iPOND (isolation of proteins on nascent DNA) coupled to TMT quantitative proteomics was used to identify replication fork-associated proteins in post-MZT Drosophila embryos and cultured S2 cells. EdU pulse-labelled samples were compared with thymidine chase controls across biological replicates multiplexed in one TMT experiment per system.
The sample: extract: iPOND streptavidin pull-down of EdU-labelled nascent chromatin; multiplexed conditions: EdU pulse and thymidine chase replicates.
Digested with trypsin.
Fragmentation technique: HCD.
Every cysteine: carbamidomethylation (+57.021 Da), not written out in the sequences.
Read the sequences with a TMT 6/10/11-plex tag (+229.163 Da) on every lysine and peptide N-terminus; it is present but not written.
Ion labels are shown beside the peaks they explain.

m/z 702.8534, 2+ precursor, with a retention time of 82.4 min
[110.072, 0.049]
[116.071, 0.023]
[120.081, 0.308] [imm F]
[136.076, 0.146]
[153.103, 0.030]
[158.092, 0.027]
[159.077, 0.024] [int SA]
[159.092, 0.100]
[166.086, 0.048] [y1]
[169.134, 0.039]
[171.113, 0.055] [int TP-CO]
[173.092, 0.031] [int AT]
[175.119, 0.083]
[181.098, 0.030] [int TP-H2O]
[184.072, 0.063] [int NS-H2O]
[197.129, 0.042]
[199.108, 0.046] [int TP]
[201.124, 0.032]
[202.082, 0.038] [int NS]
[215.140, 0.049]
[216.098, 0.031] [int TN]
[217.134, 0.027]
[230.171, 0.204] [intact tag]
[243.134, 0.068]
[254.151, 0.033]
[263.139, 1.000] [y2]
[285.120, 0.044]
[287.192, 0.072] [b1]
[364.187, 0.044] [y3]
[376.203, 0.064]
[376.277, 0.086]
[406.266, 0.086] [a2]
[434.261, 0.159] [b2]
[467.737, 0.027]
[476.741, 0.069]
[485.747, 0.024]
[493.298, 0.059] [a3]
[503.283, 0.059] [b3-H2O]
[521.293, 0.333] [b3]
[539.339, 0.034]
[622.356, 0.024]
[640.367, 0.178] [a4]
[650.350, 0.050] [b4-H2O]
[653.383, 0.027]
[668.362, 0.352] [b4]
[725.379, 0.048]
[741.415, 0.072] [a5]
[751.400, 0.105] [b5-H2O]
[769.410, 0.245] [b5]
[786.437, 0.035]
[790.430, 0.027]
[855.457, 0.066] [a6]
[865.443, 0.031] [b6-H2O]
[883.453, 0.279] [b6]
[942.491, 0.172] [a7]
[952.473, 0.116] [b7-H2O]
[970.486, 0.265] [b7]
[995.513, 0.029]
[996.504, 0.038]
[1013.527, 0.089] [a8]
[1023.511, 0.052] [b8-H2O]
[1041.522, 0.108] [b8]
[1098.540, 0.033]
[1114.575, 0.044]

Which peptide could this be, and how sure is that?
GFSFTNSATPF
Reliability: 99%

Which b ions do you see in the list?
b1, b2, b3, b4, b5, b6, b7 and b8.

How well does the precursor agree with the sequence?
Expected m/z 702.8535; deviation -0.1 ppm.

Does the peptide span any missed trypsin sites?
No site was missed.